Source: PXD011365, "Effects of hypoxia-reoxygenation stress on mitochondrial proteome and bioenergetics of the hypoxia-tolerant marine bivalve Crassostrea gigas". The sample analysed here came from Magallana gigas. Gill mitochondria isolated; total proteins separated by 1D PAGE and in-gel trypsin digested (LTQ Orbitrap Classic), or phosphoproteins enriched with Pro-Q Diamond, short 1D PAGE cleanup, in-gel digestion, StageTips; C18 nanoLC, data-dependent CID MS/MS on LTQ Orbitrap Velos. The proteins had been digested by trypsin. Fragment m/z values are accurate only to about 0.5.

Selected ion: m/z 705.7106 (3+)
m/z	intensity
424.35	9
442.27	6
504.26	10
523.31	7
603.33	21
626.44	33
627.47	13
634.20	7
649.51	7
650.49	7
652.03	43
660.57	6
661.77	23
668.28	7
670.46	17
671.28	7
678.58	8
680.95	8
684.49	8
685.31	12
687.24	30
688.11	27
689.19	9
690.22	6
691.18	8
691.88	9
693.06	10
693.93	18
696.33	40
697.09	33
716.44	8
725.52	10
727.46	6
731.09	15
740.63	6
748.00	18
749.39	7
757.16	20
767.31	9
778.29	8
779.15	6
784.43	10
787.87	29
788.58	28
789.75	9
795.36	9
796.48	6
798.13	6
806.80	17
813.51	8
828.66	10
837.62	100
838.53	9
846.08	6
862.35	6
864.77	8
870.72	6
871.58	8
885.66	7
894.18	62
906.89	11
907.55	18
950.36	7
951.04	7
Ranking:
  GGTLIVNSAPFRDALVEAER | 0.99
Calculated mass: 2114.1120 Da; Precursor mass error: -1.0 ppm; Backbone bonds with an ion: 9 of 19; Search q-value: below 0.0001; Precursor neutral mass: 2114.110 Da; Stretches of unproven order: G1-L4, P10-A14, E17-R20
Peak labels: b5-H2O (424.35); b5 (442.27); y4 (504.26); b6-H2O (523.31); y5 or y10++ (603.33); y11++ (652.03); y12++ (687.24); y6 (716.44); y13++ (731.09); b15++ (757.16); y14++ (787.87); b9-H2O (795.36); b16++ (806.80); b9 (813.51); y15++ (837.62); y16++ (894.18)